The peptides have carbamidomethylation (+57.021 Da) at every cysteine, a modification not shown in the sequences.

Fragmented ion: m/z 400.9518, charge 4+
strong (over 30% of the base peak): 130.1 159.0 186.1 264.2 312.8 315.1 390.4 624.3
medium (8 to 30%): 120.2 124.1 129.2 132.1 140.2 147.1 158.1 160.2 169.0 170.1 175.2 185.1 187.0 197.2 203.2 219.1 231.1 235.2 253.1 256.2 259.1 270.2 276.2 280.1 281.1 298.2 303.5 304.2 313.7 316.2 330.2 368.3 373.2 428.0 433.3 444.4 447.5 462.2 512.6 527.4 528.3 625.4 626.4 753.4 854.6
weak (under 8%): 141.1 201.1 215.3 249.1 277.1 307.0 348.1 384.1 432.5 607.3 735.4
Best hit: NAEFVWTEPHSKR
Confidence: 0.99
Mods: none
Formula: C72H105N21O21
Monoisotopic mass: 1599.7794 Da
Precursor error: -0.8 ppm
Precursor neutral mass: 1599.778 Da
Order not shown by the fragments: N1-A2, V5-W6, S11-K12
Peaks accounted for: 175.2 y1, 390.4 y3, 527.4 y4, 264.2 y4++, 624.3 y5, 312.8 y5++, 753.4 y6, 854.6 y7, 428.0 y7++, 186.1 b2, 315.1 b3, 462.2 b4, 607.3 y5-NH3, 298.2 b3-NH3, 158.1 a2 or y1-NH3, 120.2 F immonium, 159.0 W immonium, 528.3 y4 13C, 625.4 y5 13C

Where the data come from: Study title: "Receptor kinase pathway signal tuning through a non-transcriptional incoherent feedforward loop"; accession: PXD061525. The biological source of the sample is Arabidopsis thaliana. Anti-GFP immunoprecipitation of MAKR5-GFP, SDS-PAGE, in-gel trypsin digestion (5 lane slices for shotgun, or MAKR5 band for phospho analysis); nano-LC C18 on an Orbitrap Fusion, DDA top speed, HCD, ion-trap MS2. Sample conditions: treatment: mock; material: seedlings; time: 2 h treatment; extract: anti-GFP immunoprecipitate, MAKR5 gel band 60-100 kDa. Protein digestion was performed with trypsin. The experiment used Orbitrap Fusion as its mass spectrometer. The fragment scans are low resolution (about ±0.5 m/z).